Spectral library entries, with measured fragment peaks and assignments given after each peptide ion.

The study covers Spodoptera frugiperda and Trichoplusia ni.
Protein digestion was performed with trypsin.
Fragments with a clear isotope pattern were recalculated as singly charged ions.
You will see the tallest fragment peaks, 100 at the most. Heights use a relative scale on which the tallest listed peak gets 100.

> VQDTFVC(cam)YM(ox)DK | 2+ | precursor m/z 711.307
110.07 10
117.10 100
120.08 51 immonium F
129.10 15 y1-H2O
130.09 8 y1-NH3
133.04 6 immonium C(cam)
136.08 17 immonium Y
147.11 16 y1
152.07 4
159.09 4
159.11 7
165.07 29
175.12 12
181.06 4
183.11 5
187.11 4
194.08 25
198.09 5
199.07 5
199.11 8
200.14 10 a2
201.12 4
211.11 59 b2-NH3
212.11 6
216.10 4
217.08 12
219.15 7
221.13 6
226.08 10
226.12 4
227.07 13
227.10 15
228.13 78 b2
230.08 4
244.09 37
247.14 5
249.12 10
260.11 11
262.14 21 y2
296.11 11
311.11 6
324.10 16
326.13 8 b3-NH3
327.13 11 internal QDT-H2O
328.11 12
343.16 25 b3
345.14 7 internal QDT
345.18 25 y3-CH4SO
346.14 28 internal DTF-H2O
364.15 18 internal DTF
374.17 13
391.16 5 y3-H2O
407.13 9
407.18 5 internal FVC(cam)
409.18 35 y3
423.17 5 internal VC(cam)Y
429.18 14
445.21 8
447.19 7
457.17 8
463.22 10 internal DTFV
471.14 8 internal C(cam)YM(ox)
474.20 5
475.18 10
508.24 35 y4-CH4SO
522.16 8
546.26 4
547.25 4
572.24 42 y4
586.16 11 internal C(cam)YM(ox)D
588.31 4
623.25 6
646.31 4
651.25 7
652.77 7 y10-H2O^2+
668.27 70 y5-CH4SO
714.26 3 y5-H2O
715.25 7 y5-NH3
732.27 65 y5
767.34 45 y6-CH4SO
786.31 4
831.34 35 y6
914.41 30 y7-CH4SO
927.43 8
978.40 22 y7
1015.45 29 y8-CH4SO
1079.45 14 y8
1112.47 10
1130.48 67 y9-CH4SO
1139.51 28
1176.46 5
1194.48 30 y9
1203.49 7
1222.52 3
1240.53 9
1241.52 12
1286.52 4
1303.55 4
1305.51 4 y10-NH3
1305.53 4
Probability: 99%

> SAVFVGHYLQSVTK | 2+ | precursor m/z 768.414
110.07 27 immonium H
120.08 45 immonium F
129.07 6
129.10 44 y1-H2O
130.09 23 y1-NH3
131.08 19 a2
133.09 7
136.08 16 immonium Y
143.12 4 internal AV-CO
147.11 34 y1
159.08 41 b2
167.09 4 internal GH-CO
171.11 8 internal AV
172.13 5
173.13 6 internal VT-CO
175.12 22
181.10 6
183.15 7
185.13 6
187.11 5 internal SV
195.09 13 internal GH
197.13 4
198.09 5 internal QS-H2O
199.07 6
199.11 5
201.12 7 internal VT
203.07 5
211.14 5
213.12 27
216.10 15 internal QS
219.15 22 internal VF-CO
226.08 6
226.12 5
230.15 13 a3
231.06 5
240.13 7 b3-H2O
244.09 10
247.14 16 internal VF
248.16 36 y2
258.15 100 b3
261.16 14
288.20 10
294.15 5
300.08 5
301.13 5 internal HY
326.17 4
331.12 7
347.23 6 y3
353.18 5
358.15 16 internal GHY
360.19 6
376.19 5
377.22 13 a4
383.12 5
387.20 8 b4-H2O
400.14 7
405.21 24 b4
434.26 11 y4
457.22 5 internal VGHY
471.24 8 internal GHYL
482.22 5
486.23 9
487.22 12
504.24 22
527.75 6
545.30 7 y5-NH3
562.32 11 y5
570.30 8
599.29 15
668.32 5
670.37 8 a7
675.41 17 y6
686.32 6
698.37 16 b7
717.38 7
722.31 8
750.45 34
785.40 10
797.37 6
838.47 26 y7
845.43 5
861.42 12 b8
878.42 7
892.42 9
974.52 7 b9
975.53 28 y8
1013.53 11
1032.55 65 y9
1054.49 13
1071.52 6
1102.59 5
1131.62 18 y10
1131.63 8
1171.60 8 b11-H2O
1178.51 13
1189.60 6 b11
1278.69 26 y11
1305.62 49
1377.75 6 y12
1420.65 18
Probability: 99%

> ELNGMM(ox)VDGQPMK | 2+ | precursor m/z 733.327
110.07 4
113.07 2
120.08 2
129.07 4
129.10 15 y1-H2O
130.09 12 y1-NH3
136.08 3
141.07 3
141.10 3
144.08 3 internal NG-CO
147.11 29 y1
153.10 4
156.08 4
169.13 9
172.07 12 internal NG
175.12 5
183.08 4
186.09 3 internal GQ
187.11 10
189.07 2 internal GM
190.08 2
197.13 29
198.06 3
199.18 2
200.10 11
201.11 11 internal PM-CO
204.13 7
210.09 2
215.11 10
215.14 61 a2
219.12 6 internal M(ox)V-CO
225.12 15 b2-H2O
228.13 4 internal LN
229.10 12 internal PM
233.13 31
235.12 4
235.14 2
243.13 15 b2
247.11 7 internal M(ox)V
261.13 18 y2-NH3
271.14 7
278.15 12 y2
294.14 4
301.11 4 internal DGQ
303.11 7 internal NGM
310.21 5
323.17 4
336.10 5 internal GMM(ox)
339.17 19 b3-H2O
341.22 6
344.15 9
357.20 5 y3-H2O
362.14 5 internal M(ox)VD
374.21 16
375.21 100 y3
391.20 6
396.19 37 b4-H2O
414.27 9
433.12 4
434.20 17
436.18 3
450.15 3 internal NGMM(ox)
451.23 4
452.21 4
456.22 5
469.25 3
482.21 4
485.26 2 y4-H2O
486.24 4 y4-NH3
510.20 8
527.23 9 b5-H2O
528.31 4
543.26 2 y5-NH3
547.22 5
560.29 28 y5
564.25 3
657.22 2
658.30 3
675.32 31 y6
691.31 2
762.43 11
774.38 26 y7
790.42 2
828.42 4
845.41 5
857.42 25 y8-CH4SO
863.48 3
909.41 3
921.42 17 y8
944.48 7
977.52 6
988.46 7 y9-CH4SO
1008.47 3
1045.48 12 y10-CH4SO
1090.61 7
1109.48 7 y10
1142.50 4
1159.52 7 y11-CH4SO
1203.69 5
1223.52 3 y11
Probability: 99%

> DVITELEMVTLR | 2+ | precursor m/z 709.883
110.07 10
116.07 10
119.05 2
120.08 67
127.09 4
129.07 3
129.10 26
130.09 11
133.09 3
136.06 2
136.08 31
143.08 4
143.12 3
146.06 4
147.11 29
155.08 5
156.08 12
157.11 2 y1-H2O
158.09 4 y1-NH3
161.09 2
165.43 2
166.09 13
169.10 3
169.13 2
171.08 3
173.13 4 internal VT-CO
174.05 3
175.12 44 y1
177.10 4
181.10 2
182.08 3
183.06 20
183.11 4 internal VT-H2O
183.15 14
185.17 4 internal VI-CO
187.11 99 a2
187.14 10 internal IT-CO
197.13 21 internal IT-H2O
199.11 2
199.18 3
201.12 11 internal VT
203.10 9 internal TE-CO
204.13 2
211.14 11
212.10 4
213.07 4
213.09 4 internal TE-H2O
213.16 3 internal VI
215.10 82 b2
215.14 30 internal IT
218.15 3
221.13 3
223.11 4
225.10 4
225.12 3 internal EL-H2O
227.18 2
229.12 3
231.10 16 internal TE
233.16 5
235.08 3
235.11 5
241.13 2
243.13 11 internal EL
244.09 3
244.17 10
272.17 10
283.17 3
288.20 12 y2
298.17 3
313.12 3
326.17 14 internal ITE-H2O
328.19 12 b3
332.17 3 internal MVT
336.16 9
344.18 5 internal ITE
354.17 3
372.22 5 y3-NH3
374.17 4 internal LEM
389.25 21 y3
411.22 4 b4-H2O
424.19 2
427.16 3
429.24 3 b4
433.25 2
442.22 2
442.32 12
488.32 14 y4
566.12 2
580.12 4
619.36 33 y5
673.36 3
686.25 4
748.40 50 y6
861.49 67 y7
867.39 2
990.53 54 y8
1000.40 5
1047.55 11
1091.58 100 y9
1204.67 17 y10
Probability: 99%

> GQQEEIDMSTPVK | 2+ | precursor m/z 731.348
110.07 8
120.08 4
126.06 5
127.04 3
129.07 27
129.10 18 y1-H2O
130.09 17 y1-NH3
133.04 5
136.08 5
138.05 10
141.07 10
143.12 6
147.11 41 y1
152.03 11
155.12 4
158.09 6 a2
169.06 43 b2-NH3
169.13 15 internal PV-CO
171.11 6 internal TP-CO
175.12 12
183.06 72
183.11 3
186.09 58 b2
195.08 5
197.13 18 internal PV
198.09 4
199.11 3 internal TP
200.14 6
201.12 4
203.12 7
204.09 4
211.11 3
212.10 6
213.09 7
215.14 6
219.08 3 internal MS
219.12 8
228.13 15
229.11 4
230.11 9 internal QE-CO
231.10 3 internal EE-CO
240.10 21 internal QE-H2O
241.08 18 internal EE-H2O
245.08 4
246.16 10
246.18 9 y2
247.08 3 internal DM
247.11 3
256.13 22
258.11 16 internal QE
259.09 7 internal EE
297.12 19 b3-NH3
313.15 38
315.13 3
325.22 6 y3-H2O
329.16 14
340.15 5 internal EID-H2O
343.23 100 y3
352.11 8
358.16 5 internal EID
363.13 4
369.14 8 internal QEE-H2O
370.12 11
387.15 11 internal QEE
408.15 4
409.13 3
417.14 4
426.16 5 b4-NH3
443.19 5 b4
444.28 21 y4
455.21 4
469.19 4
478.27 9
483.21 5
531.31 17 y5
586.19 3
597.25 4
598.23 10
605.29 10
657.23 4
662.35 25 y6
686.36 3
713.35 3
714.24 5
718.38 5
777.38 46 y7
827.33 3
846.43 3
890.47 26 y8
902.32 3
920.36 3
947.48 6
1001.50 4 y9-H2O
1019.51 27 y9
1035.39 7
1130.54 3 y10-H2O
1148.55 21 y10
1258.60 19 y11-H2O
1259.59 12 y11-NH3
1276.61 7 y11
Probability: 99%